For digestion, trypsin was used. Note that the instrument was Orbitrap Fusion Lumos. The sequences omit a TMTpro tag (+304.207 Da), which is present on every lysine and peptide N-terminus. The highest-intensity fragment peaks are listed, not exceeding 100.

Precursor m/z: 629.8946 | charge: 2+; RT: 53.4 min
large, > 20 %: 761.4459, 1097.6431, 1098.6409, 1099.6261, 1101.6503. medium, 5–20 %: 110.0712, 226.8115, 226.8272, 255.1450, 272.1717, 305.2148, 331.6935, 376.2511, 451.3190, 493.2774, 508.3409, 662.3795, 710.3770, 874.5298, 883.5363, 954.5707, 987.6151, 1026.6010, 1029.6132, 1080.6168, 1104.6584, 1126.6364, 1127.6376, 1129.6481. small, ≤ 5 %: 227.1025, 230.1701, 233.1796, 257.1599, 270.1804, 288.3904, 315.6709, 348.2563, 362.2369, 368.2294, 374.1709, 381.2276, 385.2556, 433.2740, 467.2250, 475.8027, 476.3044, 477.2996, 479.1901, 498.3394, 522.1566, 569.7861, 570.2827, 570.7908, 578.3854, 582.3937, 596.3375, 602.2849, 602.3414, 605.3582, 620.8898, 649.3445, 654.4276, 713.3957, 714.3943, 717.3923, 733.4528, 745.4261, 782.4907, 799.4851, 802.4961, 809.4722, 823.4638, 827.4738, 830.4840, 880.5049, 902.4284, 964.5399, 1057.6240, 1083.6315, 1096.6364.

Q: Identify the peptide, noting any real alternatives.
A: ATQGVIIPR (prob. 99%)

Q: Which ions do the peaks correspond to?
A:
272.1717 y2
385.2556 y3
498.3394 y4
654.4276 y6
782.4907 y7
883.5363 y8
376.2511 b1
477.2996 b2
605.3582 b3
662.3795 b4
761.4459 b5
874.5298 b6
987.6151 b7
255.1450 y2-NH3
368.2294 y3-NH3
348.2563 a1
733.4528 a5
620.8898 parent-H2O++
270.1804 internal GVI
305.2148 intact tag

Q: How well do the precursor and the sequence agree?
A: Calculated m/z 629.8938 implies an error of +1.3 ppm.

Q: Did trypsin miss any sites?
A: No.

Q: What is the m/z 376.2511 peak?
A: The peak at m/z 376.2511 belongs to b1, i.e. the first residue (A), charge 1+.